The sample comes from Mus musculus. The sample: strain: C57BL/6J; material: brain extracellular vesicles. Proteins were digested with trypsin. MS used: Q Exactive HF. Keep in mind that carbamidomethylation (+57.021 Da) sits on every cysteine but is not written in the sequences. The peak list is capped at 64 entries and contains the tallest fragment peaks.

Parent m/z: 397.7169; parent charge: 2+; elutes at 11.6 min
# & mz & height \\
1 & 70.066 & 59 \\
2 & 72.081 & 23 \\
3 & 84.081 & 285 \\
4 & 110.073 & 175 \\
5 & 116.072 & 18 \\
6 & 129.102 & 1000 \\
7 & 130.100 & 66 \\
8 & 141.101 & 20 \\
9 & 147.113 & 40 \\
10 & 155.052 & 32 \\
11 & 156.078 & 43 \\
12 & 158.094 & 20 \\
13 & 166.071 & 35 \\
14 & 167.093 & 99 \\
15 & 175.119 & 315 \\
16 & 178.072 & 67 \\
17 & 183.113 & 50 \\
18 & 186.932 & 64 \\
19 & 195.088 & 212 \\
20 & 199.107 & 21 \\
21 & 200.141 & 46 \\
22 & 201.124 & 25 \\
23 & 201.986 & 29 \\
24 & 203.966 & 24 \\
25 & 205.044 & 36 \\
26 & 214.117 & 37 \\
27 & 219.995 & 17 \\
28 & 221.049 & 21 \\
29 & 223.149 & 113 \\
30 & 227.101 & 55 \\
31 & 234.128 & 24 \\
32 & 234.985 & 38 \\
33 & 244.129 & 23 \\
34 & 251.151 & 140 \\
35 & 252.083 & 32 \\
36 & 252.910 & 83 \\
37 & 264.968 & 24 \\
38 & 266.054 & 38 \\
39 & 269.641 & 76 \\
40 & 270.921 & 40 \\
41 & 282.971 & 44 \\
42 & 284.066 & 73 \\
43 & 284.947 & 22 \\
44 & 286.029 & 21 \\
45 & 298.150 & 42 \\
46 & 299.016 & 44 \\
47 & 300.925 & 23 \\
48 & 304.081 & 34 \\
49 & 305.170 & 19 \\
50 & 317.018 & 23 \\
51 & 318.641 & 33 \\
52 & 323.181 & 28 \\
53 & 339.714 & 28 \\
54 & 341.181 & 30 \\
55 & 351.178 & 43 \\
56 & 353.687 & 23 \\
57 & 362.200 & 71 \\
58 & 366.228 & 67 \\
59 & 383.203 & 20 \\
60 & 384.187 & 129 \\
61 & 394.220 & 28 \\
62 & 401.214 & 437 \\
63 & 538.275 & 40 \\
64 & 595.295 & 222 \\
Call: AKGHPER
ID confidence: 0.95
PTMs: none | Mass error: -0.3 ppm | Bonds covered: 5 of 6 | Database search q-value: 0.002 | From protein: Synaptic vesicle glycoprotein 2A (Sv2a, Q9JIS5) | Position in protein: 384-390 | Taxon: Mus musculus | Neutral mass: 793.419 Da | Residues whose order the peaks leave open: P5-E6
Peak labels: 175.12 = y1; 401.21 = y3; 538.28 = y4; 269.64 = y4++; 595.30 = y5; 298.15 = y5++; 362.20 = y6++; 200.14 = b2; 394.22 = b4; 158.09 = y1-NH3; 383.20 = y3-H2O; 384.19 = y3-NH3; 353.69 = y6-NH3++; 183.11 = b2-NH3; 366.23 = a4; 323.18 = int(KGH); 70.07 = immonium P; 84.08 = immonium K-NH3; 110.07 = immonium H